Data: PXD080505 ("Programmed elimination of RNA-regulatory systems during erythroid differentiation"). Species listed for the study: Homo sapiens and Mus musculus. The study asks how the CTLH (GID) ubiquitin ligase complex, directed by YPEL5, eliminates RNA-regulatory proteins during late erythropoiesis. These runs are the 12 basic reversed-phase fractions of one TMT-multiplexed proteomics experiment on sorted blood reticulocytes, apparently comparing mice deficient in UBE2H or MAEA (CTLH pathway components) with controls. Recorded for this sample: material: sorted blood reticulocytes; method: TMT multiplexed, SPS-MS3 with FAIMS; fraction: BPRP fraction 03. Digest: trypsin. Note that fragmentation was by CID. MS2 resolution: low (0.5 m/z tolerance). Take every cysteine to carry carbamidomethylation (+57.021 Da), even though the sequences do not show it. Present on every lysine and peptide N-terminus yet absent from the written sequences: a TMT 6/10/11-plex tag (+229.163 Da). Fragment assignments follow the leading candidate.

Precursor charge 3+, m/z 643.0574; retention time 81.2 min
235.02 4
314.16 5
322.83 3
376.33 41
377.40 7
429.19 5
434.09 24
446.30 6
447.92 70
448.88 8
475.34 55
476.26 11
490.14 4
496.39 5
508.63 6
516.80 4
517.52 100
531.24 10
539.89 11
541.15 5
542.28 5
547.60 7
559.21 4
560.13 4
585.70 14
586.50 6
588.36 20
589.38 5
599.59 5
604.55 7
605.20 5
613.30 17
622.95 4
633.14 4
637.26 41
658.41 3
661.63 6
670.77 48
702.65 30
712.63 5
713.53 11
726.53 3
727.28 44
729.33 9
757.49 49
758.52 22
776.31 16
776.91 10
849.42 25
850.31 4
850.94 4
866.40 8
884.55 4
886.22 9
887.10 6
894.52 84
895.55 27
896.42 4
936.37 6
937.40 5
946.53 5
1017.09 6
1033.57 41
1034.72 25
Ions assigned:
mz,ion
376.33,y1 +K
475.34,y2 +V
588.36,y3 +L
702.65,y4 +N
849.42,y5 +F
1033.57,y7 +PS
517.52,y7^2
585.70,y8^2 +H
757.49,b5
894.52,b6 +H
447.92,b6^2
496.39,b7^2 +P
539.89,b8^2 +S
613.30,b9^2 +F
670.77,b10^2 +N
727.28,b11^2 +L
776.91,b12^2 +V
637.26,p-H2O^3
476.26,y2 iso1
589.38,y3 iso1
758.52,b5 iso1
850.31,y5 iso1
895.55,b6 iso1
1034.72,y7 iso1
Peptide: FLGPLHPSFNLVK, 99%
PTMs: only the fixed ones | Precursor mass error: +0.4 ppm | Intensity explained: 76% | Stretches of unproven order: F1-L5